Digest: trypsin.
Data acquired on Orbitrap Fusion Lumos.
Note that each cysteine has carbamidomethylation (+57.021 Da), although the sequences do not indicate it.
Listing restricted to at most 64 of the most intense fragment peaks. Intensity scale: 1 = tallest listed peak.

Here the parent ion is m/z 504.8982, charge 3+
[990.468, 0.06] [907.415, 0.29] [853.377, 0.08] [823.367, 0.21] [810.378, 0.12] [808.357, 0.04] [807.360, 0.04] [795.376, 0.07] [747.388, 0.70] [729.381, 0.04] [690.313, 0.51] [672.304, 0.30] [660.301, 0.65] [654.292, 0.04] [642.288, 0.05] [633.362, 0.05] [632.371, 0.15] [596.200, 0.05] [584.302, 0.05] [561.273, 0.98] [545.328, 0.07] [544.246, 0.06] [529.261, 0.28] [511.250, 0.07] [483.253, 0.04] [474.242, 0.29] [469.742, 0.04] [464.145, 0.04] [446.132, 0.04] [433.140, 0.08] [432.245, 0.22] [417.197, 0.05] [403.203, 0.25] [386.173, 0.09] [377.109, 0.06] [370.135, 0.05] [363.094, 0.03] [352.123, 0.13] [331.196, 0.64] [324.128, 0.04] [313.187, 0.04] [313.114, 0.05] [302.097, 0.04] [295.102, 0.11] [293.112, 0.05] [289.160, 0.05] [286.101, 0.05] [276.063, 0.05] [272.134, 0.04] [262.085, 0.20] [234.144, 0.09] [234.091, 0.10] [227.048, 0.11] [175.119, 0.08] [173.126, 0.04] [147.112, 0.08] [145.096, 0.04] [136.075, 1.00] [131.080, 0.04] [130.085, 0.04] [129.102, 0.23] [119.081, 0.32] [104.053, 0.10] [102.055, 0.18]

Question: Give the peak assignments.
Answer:
mz,ion
102.055,immonium E
104.053,immonium M
136.075,immonium Y
175.119,y1
272.134,y2-17
289.160,y2
293.112,int. YE
302.097,int. EGD
386.173,y3-17
403.203,y3
433.140,int. EGDM
474.242,y4
511.250,b5-18
529.261,b5
544.246,y5-17
561.273,y5
642.288,b6-18
660.301,b6
672.304,y6-18
690.313,y6
823.367,b7
853.377,y7

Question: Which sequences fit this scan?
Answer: KVEGDMYESANNR
Estimated confidence: 99%
Next best: none

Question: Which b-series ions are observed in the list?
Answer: b5, b6 and b7.

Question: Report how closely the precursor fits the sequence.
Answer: Theoretical m/z 504.8964; mass error +3.5 ppm.

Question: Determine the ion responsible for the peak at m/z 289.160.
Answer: Ion y2 is the peak at m/z 289.160: the last 2 residues (NR), charge 1+.